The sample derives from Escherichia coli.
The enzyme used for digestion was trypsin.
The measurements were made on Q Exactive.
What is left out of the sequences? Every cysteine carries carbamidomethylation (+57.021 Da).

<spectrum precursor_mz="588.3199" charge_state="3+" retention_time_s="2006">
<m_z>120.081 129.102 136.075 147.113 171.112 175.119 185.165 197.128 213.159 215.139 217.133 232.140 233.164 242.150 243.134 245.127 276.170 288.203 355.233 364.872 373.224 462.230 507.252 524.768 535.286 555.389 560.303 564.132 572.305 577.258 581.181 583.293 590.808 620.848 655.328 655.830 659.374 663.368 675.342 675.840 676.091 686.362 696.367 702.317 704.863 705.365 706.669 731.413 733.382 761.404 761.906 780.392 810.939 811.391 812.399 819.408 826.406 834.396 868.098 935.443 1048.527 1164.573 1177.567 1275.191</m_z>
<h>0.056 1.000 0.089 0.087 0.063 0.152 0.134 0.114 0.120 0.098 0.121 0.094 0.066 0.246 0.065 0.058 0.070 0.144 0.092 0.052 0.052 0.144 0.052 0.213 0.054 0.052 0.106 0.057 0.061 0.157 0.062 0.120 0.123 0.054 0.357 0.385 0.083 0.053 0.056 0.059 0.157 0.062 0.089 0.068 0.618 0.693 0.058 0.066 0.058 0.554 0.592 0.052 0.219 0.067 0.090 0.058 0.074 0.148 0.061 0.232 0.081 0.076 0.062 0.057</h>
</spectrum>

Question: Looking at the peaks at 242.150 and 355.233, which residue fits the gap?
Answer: A residue mass of 113.084, that of leucine or isoleucine (L/I), matches the observed gap of 113.083.

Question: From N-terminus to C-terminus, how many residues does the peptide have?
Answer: Number of residues: 16.

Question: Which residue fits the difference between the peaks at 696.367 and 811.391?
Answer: The spacing of 115.024 matches aspartate (D), whose residue mass is 115.027.

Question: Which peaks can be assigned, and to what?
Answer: 136.075 imm Y, 175.119 y1, 242.150 b3, 245.127 y2-NH3, 355.233 b4, 590.808 y10 2+, 655.328 y11 2+, 655.830 y11 2+ 13C, 696.367 y6, 704.863 y12 2+, 705.365 y12 2+ 13C, 761.404 y13 2+, 761.906 y13 2+ 13C, 810.939 y14 2+, 811.391 y7

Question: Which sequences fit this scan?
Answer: AAVLVEVNRDYVTASR
Probability correct: 0.99
Runners-up: n/a